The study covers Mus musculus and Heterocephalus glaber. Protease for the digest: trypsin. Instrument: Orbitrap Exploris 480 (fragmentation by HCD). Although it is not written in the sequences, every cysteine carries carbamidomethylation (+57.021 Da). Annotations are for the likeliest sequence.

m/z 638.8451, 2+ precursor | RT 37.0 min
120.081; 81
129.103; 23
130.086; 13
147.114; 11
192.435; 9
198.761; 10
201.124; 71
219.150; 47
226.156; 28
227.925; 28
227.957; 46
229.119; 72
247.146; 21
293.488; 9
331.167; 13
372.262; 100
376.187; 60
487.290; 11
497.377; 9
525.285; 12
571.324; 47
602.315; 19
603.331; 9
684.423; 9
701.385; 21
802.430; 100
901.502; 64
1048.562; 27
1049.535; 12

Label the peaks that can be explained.
m/z 147.114: y1
m/z 372.262: y3
m/z 487.290: y4
m/z 602.315: y5
m/z 701.385: y6
m/z 802.430: y7
m/z 901.502: y8
m/z 1048.562: y9
m/z 229.119: b2
m/z 376.187: b3
m/z 129.103: y1-H2O
m/z 130.086: y1-NH3
m/z 201.124: a2
m/z 219.150: internal FV-CO
m/z 226.156: internal PK
m/z 247.146: internal FV
m/z 120.081: Imm-F

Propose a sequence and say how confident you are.
DLFVTVDDPKK
Conf.: 99%
Alternatives: none in contention

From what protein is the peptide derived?
Sorting nexin-30 (Snx30, Q8CE50, Mus musculus), residues 90 to 100; number of other genes with the same peptide: 1.